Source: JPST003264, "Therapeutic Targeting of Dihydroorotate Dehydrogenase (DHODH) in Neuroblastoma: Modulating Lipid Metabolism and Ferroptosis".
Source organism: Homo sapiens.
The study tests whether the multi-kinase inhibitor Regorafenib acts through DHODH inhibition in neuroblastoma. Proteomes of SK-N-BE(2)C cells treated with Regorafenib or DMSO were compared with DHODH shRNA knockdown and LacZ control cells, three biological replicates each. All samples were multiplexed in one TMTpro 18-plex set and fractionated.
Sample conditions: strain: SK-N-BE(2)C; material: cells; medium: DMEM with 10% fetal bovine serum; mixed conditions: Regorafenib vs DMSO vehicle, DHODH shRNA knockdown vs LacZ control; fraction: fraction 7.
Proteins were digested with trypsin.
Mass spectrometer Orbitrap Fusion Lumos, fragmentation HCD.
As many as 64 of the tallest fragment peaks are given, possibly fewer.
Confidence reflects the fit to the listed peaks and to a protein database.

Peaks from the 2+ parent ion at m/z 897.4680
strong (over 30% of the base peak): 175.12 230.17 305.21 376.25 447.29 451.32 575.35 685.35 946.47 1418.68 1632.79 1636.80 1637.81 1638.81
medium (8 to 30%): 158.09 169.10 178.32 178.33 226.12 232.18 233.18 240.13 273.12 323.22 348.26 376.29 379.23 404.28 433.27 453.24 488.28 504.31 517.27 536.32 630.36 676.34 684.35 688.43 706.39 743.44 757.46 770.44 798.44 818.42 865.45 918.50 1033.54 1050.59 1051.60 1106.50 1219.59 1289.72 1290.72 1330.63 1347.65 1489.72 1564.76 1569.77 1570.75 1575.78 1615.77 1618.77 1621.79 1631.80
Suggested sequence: [+304.2071]-AAQLC[+57.0215]GAGMAAVVDR
Probability: 99%
Also possible: none in contention
Modifications: a TMTpro tag on the N-terminus and carbamidomethylation on C5
Molecular formula: C68[13C]7H129N21[15N]2O23S2
Theoretical neutral mass: 1792.9249 Da
Backbone bonds with an ion: 10 of 14
Species: Homo sapiens
Measured neutral mass: 1792.921 Da
Order not fixed by the main ion series: G6-A7, V12-D14
Fragment ions: 175.12 y1, 376.25 b1, 575.35 b3, 1418.68 y14, 305.21 intact tag, 447.29 b2, 946.47 y10, 1219.59 y12, 1106.50 y11, 348.26 a1, 1347.65 y13, 273.12 y2-17, 1033.54 b8, 688.43 b4, 158.09 y1-17, 630.36 y6, 1330.63 y13-17, 818.42 y8, 488.28 y4